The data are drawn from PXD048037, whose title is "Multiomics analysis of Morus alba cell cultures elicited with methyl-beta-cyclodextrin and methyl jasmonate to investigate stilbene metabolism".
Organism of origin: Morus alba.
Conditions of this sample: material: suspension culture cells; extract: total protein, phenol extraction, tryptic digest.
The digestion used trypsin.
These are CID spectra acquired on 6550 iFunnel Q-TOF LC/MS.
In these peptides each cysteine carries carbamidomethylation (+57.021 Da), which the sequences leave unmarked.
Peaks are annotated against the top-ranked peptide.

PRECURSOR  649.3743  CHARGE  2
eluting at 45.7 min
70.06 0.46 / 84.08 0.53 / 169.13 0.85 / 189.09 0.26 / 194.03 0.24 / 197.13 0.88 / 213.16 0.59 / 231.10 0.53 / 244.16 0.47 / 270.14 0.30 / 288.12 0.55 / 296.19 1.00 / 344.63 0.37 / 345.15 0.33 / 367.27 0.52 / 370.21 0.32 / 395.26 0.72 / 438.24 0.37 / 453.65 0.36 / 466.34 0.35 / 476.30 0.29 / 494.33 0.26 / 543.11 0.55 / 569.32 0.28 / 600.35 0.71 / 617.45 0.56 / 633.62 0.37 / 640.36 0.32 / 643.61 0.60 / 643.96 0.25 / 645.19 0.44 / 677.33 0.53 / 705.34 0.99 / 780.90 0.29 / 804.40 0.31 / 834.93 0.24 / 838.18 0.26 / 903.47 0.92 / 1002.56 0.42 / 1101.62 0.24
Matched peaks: no ion series assigned
Call: no peptide assigned